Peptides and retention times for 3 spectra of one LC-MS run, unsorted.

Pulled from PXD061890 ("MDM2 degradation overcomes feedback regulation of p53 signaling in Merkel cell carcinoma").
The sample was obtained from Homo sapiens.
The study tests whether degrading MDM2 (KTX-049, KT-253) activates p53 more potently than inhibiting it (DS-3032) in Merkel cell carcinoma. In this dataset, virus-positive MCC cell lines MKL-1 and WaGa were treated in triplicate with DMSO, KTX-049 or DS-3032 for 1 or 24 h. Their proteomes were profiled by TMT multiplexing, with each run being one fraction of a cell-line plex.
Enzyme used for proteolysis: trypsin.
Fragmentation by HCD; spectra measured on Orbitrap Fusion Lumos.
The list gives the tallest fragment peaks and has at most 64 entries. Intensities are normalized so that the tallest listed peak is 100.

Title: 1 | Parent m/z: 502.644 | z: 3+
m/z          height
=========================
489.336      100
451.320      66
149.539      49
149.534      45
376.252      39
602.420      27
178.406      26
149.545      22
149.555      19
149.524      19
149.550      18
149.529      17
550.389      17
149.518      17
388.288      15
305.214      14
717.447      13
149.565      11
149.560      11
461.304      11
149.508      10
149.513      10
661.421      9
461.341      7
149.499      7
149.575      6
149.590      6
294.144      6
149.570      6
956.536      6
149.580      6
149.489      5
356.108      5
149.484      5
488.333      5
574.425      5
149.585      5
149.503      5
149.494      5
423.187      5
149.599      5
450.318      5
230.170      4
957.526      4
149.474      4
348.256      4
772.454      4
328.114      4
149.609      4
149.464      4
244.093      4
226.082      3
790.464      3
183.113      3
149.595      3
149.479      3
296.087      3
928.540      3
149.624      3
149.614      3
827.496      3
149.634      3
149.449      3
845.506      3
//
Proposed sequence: (tmtpro)-ALIDQE(-h2o)VK(tmtpro) (0.90)
Labelled peaks: 305.214: intact tag, 348.256: a1, 376.252: b1, 451.320: y1, 461.341: a2, 489.336: b2, 550.389: y2, 574.425: a3, 602.420: b3, 661.421: y3, 717.447: b4, 772.454: y4-NH3, 827.496: b5-H2O, 845.506: b5, 928.540: a6, 956.536: b6
Eluted at 28.8 min

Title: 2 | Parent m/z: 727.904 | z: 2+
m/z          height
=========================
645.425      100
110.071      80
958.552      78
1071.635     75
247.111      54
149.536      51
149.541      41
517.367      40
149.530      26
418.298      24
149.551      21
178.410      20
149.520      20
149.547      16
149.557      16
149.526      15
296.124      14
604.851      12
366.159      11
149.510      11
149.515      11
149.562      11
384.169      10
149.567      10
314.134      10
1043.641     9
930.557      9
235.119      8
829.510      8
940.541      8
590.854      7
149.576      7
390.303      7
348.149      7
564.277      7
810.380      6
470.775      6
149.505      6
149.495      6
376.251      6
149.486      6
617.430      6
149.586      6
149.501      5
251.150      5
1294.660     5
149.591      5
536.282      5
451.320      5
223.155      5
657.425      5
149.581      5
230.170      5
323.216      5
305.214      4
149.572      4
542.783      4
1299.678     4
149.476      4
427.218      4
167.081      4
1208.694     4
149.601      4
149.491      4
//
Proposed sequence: (tmtpro)-LVQPSELHPM (0.99)
Labelled peaks: 110.071: imm(H), 223.155: int(LH-CO), 235.119: int(HP), 247.111: y2, 251.150: int(LH), 296.124: int(PSE-H2O), 305.214: intact tag, 314.134: int(PSE), 366.159: y3-H2O, 384.169: y3, 390.303: a1, 418.298: b1, 427.218: int(PSEL), 517.367: b2, 564.277: int(PSELH), 604.851: b8^2, 617.430: a3, 645.425: b3, 810.380: y7, 829.510: b5, 930.557: a6, 940.541: b6-H2O, 958.552: b6, 1043.641: a7, 1071.635: b7, 1208.694: b8
Eluted at 38.4 min

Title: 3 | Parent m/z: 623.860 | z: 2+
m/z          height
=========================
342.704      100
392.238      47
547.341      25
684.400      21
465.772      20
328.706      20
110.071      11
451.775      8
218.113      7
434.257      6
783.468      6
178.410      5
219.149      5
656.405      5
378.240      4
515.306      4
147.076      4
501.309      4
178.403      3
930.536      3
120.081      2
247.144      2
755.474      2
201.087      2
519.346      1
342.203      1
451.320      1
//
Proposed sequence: (tmtpro)-ELHVFVAQ (0.99)
Labelled peaks: 110.071: imm(H), 120.081: imm(F), 147.076: y1, 201.087: y2-NH3, 218.113: y2, 219.149: int(VF-CO), 247.144: int(VF), 392.238: b4^2, 434.257: b1, 465.772: b5^2, 515.306: b6^2, 519.346: a2, 547.341: b2, 656.405: a3, 684.400: b3, 755.474: a4, 783.468: b4, 930.536: b5
Eluted at 32.8 min